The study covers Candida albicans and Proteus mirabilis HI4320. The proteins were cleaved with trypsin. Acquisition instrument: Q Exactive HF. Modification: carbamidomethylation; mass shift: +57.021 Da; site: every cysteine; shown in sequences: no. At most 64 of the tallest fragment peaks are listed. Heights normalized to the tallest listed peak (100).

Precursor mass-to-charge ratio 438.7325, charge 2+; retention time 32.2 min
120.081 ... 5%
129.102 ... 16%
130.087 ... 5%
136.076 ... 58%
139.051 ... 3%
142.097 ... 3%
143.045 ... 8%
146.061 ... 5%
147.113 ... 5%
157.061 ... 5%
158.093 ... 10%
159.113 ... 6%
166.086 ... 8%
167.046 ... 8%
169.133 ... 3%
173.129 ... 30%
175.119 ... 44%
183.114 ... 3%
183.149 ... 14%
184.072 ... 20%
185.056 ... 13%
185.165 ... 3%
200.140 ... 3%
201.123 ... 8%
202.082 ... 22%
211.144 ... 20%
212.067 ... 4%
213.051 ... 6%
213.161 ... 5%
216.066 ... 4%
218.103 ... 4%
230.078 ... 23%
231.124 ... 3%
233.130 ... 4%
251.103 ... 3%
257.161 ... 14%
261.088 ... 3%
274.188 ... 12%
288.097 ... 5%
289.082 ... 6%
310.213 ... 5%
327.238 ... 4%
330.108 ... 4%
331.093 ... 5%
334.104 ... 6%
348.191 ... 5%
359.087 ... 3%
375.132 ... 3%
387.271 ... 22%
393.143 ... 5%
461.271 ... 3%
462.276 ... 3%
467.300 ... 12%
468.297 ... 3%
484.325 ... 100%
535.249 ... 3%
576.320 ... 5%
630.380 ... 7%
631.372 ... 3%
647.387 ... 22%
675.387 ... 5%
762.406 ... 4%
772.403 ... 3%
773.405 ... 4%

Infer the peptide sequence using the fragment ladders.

With a charge of 2+, the precursor at m/z 438.7325 amounts to 875.450 Da as a neutral molecule.

y series, read from the C-terminus, starting from water plus a proton (19.018):
y1 175.119: +156.101 = R
y2 274.188: +99.069 = V
y3 387.271: +113.083 = L/I
y4 484.325: +97.054 = P
y5 647.387: +163.062 = Y
y6 762.406: +115.019 = D
From the last y ion to the whole peptide (MH+): 114.05 = N

Series: b; read from: N-terminus; start: a proton (1.007):
b2 230.078: +229.071 = a gap that fits D + N (order open)
b3 393.143: +163.065 = Y

The matching sequence is NDYPLVR, which has a calculated mass of 875.450 Da. The steps do not tell L from I, so the letters chosen there are not shown by the ladders.

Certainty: secure
Ions assigned:
mz,ion
175.119,y1+
274.188,y2+
387.271,y3+
484.325,y4+
647.387,y5+
762.406,y6+
230.078,b2+
393.143,b3+
158.093,y1-NH3+
257.161,y2-NH3+
467.300,y4-NH3+
212.067,b2-H2O+
213.051,b2-NH3+
375.132,b3-H2O+
202.082,a2+
183.149,internal PL-CO
185.165,internal LV-CO
211.144,internal PL
213.161,internal LV
310.213,internal PLV
136.076,imm(Y)